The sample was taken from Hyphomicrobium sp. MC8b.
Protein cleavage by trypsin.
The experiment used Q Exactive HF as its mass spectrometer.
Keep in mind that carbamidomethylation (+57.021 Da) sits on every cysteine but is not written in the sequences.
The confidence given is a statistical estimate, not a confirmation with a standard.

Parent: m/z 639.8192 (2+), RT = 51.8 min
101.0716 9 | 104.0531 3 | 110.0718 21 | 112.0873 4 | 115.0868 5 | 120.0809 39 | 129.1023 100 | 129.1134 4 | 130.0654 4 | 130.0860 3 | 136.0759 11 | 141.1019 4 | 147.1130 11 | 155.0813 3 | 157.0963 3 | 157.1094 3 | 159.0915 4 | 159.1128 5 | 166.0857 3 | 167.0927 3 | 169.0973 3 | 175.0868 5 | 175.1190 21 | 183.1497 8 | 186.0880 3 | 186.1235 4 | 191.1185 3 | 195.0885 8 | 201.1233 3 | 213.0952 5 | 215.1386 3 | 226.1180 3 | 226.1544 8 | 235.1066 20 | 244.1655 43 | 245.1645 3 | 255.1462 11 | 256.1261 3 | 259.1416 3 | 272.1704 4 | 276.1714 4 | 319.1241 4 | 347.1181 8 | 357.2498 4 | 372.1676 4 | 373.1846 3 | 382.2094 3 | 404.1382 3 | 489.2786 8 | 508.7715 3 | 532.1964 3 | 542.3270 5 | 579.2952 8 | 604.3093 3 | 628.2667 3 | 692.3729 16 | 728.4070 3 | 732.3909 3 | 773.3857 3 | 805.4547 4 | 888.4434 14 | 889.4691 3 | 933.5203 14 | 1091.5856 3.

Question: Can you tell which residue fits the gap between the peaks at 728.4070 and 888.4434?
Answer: Spacing 160.0364 -> cysteine (C) with carbamidomethylation, residue mass 160.0306.

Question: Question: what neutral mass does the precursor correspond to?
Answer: Take the m/z, subtract 1.00728, multiply what remains by 2, and you get 1277.624 Da.

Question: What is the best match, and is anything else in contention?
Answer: DFKCWGQLPK
Est. probability: 0.99

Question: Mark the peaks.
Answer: {"101.0716": "imm. Q", "120.0809": "imm. F", "129.1023": "y1-H2O", "130.0860": "y1-NH3", "147.1130": "y1", "159.0915": "imm. W", "226.1544": "y2-H2O", "235.1066": "a2", "244.1655": "y2", "357.2498": "y3", "372.1676": "int. WGQ", "373.1846": "b3-H2O", "404.1382": "int. CWG", "508.7715": "y8++", "532.1964": "int. CWGQ", "542.3270": "y5", "728.4070": "y6", "888.4434": "y7"}

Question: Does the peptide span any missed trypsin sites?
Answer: After K3; 1 in total.

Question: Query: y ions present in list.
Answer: y1, y2, y3, y5, y6, y7 and y8.

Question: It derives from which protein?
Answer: Crotonyl-CoA reductase (HYPDE_23643, N0AZ60, Hyphomicrobium denitrificans), residues 295 to 304.

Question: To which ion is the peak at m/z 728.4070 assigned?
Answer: m/z 728.4070 is y6: the last 6 residues (WGQLPK), charge 1+.